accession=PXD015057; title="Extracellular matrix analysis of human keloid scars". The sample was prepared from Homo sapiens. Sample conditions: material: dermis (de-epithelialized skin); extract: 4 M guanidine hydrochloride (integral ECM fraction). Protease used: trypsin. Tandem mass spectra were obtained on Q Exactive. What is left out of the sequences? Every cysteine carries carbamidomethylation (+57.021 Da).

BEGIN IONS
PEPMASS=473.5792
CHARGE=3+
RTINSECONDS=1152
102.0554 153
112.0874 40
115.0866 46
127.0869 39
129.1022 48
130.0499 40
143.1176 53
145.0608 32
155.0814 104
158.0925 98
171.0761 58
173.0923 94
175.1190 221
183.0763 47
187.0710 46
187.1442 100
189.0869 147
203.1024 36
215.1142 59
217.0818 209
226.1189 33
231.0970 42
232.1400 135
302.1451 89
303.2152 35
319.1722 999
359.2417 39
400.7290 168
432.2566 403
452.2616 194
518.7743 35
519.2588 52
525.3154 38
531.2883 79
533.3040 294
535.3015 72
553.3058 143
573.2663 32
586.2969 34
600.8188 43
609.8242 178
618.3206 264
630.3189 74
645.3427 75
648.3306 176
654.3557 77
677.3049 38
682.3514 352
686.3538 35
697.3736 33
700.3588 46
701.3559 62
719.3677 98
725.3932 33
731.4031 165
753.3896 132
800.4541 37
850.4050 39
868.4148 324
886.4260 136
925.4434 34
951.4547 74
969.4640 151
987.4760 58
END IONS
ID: EALRTEADTISGR, firm, 99%
Mods: none | Formula: C57H99N19O23 | Theoretical neutral mass: 1417.7161 Da | Precursor error: -0.2 ppm | Matched intensity: 74% | Bond coverage: 9 of 12 | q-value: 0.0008 | From protein: Olfactomedin-like protein 3 (OLFML3, Q9NRN5) | Protein's organism: Homo sapiens | Precursor neutral mass: 1417.716 Da
Peak identities:
mz,ion
102.0554,a_1
112.0874,R-NH3 immonium
145.0608,internal SG
158.0925,y_1-NH3
173.0923,a_2
175.1190,y_1
183.0763,b_2-H2O
187.0710,internal AD
189.0869,internal DT-CO
203.1024,internal TE-CO
215.1142,y_2-NH3
217.0818,internal DT
231.0970,internal TE
232.1400,y_2
302.1451,y_3-NH3
319.1722,y_3
432.2566,y_4
452.2616,b_4-H2O
533.3040,y_5
553.3058,b_5-H2O
600.8188,y_11-H2O^2+
609.8242,y_11^2+
630.3189,y_6-H2O
645.3427,y_12^2+
648.3306,y_6
682.3514,b_6-H2O
700.3588,b_6
701.3559,y_7-H2O
719.3677,y_7
753.3896,b_7-H2O
868.4148,b_8-H2O
886.4260,b_8
969.4640,b_9-H2O
987.4760,b_9